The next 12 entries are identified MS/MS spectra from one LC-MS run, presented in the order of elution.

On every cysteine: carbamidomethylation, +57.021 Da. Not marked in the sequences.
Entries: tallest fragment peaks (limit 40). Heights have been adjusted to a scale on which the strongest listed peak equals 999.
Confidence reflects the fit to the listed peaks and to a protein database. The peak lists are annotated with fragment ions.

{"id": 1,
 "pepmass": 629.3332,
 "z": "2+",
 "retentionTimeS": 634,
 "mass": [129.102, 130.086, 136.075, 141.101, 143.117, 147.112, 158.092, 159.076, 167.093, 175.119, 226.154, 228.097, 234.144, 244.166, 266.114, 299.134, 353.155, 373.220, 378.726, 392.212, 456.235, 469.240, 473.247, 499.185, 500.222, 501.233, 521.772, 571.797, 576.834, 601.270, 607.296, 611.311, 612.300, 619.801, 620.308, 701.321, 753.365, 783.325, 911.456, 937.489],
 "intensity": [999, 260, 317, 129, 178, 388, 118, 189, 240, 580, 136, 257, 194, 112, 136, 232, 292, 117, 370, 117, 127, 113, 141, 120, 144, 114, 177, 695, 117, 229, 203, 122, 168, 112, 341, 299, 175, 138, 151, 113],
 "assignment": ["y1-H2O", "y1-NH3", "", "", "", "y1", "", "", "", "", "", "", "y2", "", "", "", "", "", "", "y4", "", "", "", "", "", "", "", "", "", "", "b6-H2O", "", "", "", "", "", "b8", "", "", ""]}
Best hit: RAQGPDGAISASK
ID confidence: fairly confident

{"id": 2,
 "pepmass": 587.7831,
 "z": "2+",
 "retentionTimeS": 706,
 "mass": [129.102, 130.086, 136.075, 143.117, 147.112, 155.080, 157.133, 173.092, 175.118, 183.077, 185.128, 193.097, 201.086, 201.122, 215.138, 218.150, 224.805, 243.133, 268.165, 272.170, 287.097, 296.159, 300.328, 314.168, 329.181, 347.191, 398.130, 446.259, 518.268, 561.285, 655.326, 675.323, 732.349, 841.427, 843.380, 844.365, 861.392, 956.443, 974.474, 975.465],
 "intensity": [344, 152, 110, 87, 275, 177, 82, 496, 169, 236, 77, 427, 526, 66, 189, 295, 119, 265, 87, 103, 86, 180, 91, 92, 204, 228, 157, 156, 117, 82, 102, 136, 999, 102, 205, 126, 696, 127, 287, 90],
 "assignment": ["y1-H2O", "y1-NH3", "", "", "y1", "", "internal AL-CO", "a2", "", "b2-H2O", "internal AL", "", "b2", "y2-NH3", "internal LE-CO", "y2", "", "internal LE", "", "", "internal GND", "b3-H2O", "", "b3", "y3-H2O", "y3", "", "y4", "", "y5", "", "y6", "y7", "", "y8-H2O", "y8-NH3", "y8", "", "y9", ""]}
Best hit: EALEGNDVEAK
ID confidence: confident

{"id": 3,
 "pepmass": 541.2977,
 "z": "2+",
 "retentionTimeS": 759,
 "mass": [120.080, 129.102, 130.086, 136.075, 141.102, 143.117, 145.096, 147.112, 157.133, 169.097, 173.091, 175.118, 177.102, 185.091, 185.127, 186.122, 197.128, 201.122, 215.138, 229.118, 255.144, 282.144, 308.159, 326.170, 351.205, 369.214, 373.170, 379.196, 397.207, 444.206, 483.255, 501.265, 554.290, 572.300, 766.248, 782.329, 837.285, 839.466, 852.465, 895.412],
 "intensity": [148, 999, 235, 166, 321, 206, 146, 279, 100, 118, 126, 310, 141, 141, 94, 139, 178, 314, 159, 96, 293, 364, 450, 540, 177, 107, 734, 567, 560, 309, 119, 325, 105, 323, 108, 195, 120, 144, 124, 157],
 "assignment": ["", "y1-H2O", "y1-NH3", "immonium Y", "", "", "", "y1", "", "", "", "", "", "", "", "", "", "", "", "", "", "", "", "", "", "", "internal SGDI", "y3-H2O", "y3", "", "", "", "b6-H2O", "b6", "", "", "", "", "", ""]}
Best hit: KASGDILSYK
ID confidence: fairly confident

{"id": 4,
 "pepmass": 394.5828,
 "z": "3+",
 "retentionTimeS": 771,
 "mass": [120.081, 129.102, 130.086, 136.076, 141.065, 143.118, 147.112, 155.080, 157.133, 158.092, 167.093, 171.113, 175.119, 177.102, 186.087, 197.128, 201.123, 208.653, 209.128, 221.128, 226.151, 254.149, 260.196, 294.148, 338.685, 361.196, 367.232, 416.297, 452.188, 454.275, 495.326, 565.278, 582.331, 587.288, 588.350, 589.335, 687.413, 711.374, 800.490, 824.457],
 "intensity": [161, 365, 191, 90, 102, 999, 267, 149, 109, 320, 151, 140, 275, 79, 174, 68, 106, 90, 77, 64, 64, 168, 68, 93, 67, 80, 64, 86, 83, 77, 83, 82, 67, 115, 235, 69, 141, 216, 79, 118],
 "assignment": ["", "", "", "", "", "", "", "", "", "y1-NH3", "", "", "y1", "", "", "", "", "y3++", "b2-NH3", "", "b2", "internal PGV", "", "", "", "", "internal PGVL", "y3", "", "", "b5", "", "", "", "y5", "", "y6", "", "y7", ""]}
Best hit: KPGVLVGDLKR
ID confidence: confident

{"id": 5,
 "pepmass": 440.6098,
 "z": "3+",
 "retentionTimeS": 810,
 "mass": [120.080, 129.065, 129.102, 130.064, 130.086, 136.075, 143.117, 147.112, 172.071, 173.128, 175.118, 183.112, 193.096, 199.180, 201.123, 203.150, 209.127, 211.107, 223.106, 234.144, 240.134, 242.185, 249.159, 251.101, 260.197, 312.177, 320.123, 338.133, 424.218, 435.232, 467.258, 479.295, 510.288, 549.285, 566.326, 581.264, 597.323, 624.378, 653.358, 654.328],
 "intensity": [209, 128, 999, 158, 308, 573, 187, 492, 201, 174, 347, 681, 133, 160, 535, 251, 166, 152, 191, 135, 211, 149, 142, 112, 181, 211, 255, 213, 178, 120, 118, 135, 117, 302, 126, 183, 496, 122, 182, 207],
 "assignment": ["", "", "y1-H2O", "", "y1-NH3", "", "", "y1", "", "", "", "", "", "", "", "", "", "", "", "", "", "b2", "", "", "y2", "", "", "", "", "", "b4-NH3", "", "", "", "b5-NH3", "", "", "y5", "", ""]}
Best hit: KLNQVLVQHIK
ID confidence: fairly confident

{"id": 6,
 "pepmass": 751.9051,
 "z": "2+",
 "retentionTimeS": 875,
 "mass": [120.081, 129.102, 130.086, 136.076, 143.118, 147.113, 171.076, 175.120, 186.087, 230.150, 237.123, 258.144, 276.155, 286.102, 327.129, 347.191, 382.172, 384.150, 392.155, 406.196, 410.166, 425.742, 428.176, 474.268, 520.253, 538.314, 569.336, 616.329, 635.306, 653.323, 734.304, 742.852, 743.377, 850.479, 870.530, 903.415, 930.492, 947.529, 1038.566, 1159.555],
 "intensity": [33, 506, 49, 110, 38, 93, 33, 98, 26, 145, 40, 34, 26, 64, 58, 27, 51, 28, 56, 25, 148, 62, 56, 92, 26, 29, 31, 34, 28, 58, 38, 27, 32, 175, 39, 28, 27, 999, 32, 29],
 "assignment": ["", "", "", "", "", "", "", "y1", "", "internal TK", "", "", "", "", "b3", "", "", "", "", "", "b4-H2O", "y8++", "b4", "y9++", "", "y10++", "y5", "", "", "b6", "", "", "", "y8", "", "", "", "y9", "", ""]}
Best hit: (pyro)-QNTTKPPPSPSPLR
ID confidence: fairly confident

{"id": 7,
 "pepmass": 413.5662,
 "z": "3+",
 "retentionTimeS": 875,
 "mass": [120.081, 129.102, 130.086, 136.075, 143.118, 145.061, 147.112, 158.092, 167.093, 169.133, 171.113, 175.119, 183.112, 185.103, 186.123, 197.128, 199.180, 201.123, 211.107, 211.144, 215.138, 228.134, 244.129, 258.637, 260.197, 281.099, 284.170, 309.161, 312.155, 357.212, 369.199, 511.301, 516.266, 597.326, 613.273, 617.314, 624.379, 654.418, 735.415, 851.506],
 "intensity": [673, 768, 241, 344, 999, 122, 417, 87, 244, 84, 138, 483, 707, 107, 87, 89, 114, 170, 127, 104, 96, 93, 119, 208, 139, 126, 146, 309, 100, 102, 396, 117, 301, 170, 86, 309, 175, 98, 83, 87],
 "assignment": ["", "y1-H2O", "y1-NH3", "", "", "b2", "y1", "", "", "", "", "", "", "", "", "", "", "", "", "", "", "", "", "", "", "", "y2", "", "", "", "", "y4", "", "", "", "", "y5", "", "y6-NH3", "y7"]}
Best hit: GSSGVVQLVQHK
ID confidence: fairly confident

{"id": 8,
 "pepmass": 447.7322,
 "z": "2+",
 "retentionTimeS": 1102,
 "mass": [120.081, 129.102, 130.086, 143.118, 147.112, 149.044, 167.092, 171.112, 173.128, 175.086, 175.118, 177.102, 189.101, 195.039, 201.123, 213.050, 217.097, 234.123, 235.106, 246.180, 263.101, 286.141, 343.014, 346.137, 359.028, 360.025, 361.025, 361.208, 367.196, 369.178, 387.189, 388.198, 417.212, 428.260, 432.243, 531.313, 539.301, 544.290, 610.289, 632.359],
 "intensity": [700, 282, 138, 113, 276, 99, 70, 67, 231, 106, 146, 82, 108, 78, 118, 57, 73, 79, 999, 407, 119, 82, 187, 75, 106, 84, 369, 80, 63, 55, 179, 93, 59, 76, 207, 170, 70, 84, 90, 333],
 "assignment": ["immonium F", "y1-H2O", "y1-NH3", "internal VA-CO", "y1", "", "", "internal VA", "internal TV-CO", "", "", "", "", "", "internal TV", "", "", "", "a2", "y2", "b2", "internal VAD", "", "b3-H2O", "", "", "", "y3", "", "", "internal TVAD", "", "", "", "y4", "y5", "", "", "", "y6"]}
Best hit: DFTVADVK
ID confidence: confident

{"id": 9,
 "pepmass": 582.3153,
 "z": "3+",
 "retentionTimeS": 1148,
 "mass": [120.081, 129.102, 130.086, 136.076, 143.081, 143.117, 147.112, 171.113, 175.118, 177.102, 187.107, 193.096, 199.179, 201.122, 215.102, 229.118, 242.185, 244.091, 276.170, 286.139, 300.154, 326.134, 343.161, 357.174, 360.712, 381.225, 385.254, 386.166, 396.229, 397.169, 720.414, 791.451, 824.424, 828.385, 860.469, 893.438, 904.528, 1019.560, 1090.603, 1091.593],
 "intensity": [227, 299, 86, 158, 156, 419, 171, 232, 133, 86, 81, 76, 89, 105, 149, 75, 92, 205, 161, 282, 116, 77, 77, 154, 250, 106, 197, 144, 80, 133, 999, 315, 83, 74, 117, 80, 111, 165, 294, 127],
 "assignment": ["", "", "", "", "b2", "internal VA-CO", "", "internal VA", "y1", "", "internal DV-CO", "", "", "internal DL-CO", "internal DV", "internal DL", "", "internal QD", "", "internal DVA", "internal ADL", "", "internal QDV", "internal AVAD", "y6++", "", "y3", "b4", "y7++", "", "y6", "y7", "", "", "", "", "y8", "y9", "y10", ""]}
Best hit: AAQDVAVADLAPTHPIR
ID confidence: confident

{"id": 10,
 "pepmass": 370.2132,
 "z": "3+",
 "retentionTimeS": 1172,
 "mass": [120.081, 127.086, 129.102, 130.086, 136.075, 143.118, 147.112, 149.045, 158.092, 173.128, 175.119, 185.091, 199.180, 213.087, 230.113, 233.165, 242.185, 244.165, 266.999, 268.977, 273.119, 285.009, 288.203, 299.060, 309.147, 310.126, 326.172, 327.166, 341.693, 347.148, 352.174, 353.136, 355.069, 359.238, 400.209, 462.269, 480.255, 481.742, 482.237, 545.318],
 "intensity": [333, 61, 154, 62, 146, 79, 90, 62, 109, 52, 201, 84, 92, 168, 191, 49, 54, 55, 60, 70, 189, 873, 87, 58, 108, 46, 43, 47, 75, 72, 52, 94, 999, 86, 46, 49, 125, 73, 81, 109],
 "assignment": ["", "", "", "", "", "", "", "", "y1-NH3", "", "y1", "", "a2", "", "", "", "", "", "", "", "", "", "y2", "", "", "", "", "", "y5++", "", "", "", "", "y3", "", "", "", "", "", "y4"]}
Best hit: LLEAHWAIR
ID confidence: fairly confident

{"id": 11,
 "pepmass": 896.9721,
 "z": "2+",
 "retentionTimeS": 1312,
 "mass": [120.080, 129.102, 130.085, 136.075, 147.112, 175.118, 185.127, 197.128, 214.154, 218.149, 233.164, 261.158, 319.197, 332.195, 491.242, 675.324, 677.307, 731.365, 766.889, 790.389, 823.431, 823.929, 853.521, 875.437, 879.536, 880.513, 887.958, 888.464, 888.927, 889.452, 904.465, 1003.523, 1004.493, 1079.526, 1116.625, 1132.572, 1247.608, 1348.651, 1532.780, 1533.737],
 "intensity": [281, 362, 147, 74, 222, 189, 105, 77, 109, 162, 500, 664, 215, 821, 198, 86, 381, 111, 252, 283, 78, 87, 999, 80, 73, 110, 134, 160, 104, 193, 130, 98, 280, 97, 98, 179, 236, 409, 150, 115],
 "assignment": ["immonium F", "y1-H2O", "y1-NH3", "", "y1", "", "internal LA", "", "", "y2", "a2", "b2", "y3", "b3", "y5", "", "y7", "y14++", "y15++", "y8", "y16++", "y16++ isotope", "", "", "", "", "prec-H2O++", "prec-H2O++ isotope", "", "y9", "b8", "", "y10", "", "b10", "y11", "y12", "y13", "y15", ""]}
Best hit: FLALTDKDVLGEGDTAK
ID confidence: confident

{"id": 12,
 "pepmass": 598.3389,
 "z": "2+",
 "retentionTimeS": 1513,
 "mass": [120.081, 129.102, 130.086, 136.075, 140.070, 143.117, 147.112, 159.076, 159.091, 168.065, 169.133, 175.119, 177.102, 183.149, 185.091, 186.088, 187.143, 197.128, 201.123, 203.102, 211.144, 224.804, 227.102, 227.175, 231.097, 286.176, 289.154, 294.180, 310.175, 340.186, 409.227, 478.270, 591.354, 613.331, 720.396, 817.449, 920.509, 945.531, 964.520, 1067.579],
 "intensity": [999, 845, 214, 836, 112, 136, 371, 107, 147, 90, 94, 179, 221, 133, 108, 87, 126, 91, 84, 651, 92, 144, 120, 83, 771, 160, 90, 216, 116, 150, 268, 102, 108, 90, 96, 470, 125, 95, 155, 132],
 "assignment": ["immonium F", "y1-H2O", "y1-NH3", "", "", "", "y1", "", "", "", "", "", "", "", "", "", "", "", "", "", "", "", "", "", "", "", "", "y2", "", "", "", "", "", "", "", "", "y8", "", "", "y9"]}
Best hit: KFDLVEGIFK
ID confidence: fairly confident

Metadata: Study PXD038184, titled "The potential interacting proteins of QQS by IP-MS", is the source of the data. Sample species: Arabidopsis thaliana. Enzyme used for proteolysis: trypsin. The instrument in this experiment was LTQ; ions were fragmented by HCD.